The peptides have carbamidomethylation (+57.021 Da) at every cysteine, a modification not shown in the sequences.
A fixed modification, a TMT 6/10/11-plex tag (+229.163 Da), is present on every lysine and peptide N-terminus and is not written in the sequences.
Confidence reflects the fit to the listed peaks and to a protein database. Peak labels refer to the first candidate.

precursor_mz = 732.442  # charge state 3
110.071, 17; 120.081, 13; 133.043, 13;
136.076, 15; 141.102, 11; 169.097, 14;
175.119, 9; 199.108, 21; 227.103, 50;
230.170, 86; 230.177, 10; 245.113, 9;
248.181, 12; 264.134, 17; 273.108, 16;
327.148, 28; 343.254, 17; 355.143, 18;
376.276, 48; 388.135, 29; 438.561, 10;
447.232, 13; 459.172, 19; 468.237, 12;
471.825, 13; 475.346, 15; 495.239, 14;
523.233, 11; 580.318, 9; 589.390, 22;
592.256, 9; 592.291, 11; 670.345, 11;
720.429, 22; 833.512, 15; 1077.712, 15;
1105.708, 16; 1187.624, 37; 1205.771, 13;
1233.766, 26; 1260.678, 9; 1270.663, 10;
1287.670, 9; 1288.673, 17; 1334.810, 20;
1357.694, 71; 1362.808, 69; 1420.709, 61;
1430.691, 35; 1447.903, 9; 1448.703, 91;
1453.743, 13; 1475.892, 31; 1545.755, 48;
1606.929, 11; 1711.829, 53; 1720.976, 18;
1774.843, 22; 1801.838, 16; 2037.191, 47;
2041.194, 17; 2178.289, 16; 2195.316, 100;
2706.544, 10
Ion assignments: y1 +K = 376.276, y2 +V = 475.346, y3 +N = 589.390, y4 +M = 720.429, y5 +L = 833.512, b1 +L = 343.254, b4^2 +LKE = 471.825, b5 +Y = 1105.708, b6 +Q = 1233.766, b7 +E = 1362.808, b8 +L = 1475.892, b9 +M = 1606.929, b10 +N = 1720.976, a5 = 1077.712, a6 = 1205.771, a7 = 1334.810, a8 = 1447.903, parent = 2195.316, imm Y = 136.076, tag ion = 230.170
Likeliest peptide: LLKEYQELMNVK
Match confidence: near certain, 99%
Modifications: only the fixed ones | Monoisotopic mass: 2194.3004 Da | Intensity explained: 37% | Bonds covered: 9 of 11 | Neutral mass: 2194.304 Da | Order taken from the database: L2-E4

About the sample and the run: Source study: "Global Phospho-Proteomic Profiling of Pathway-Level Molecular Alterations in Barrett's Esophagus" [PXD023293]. Taxon: Homo sapiens. Sample details: material: esophageal biopsy; multiplexed: Barrett's esophagus, paired adjacent normal and non-Barrett's control biopsies. Digestion was done with trypsin. Mass spectrometer used: Q Exactive HF-X. Charge deconvolution was applied to those fragments whose charge was readable.